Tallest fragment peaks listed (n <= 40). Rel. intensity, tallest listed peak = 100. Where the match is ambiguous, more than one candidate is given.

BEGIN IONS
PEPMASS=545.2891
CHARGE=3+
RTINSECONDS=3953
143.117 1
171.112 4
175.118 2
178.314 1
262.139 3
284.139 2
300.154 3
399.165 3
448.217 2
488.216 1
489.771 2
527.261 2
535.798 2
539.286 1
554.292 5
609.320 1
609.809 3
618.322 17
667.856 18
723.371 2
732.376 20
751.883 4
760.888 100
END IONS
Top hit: IGEVQELLEEYRR
Posterior probability: 0.99
Modifications: none | Formula: C71H116N20O24 | Calculated mass: 1632.8471 Da | Precursor error: -1.0 ppm | Backbone bonds with an ion: 7 of 12 | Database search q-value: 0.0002 | Measured neutral mass: 1632.845 Da
Identified fragments: 143.12 a2, 171.11 b2, 175.12 y1, 300.15 b3, 489.77 y7^2, 539.29 p-18^3, 554.29 y8^2, 609.32 y9-18^2, 609.81 y9-17^2, 618.32 y9^2, 667.86 y10^2, 723.37 y11-18^2, 732.38 y11^2, 751.88 y12-18^2, 760.89 y12^2

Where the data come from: Species listed for the study: Yarrowia lipolytica and Rhodotorula toruloides. Conditions of this sample: strain: IFO0880; material: cells; method: label-free data-dependent acquisition, Orbitrap Fusion Lumos. The peptides come from proteins digested with trypsin. The experiment used HCD for fragmentation.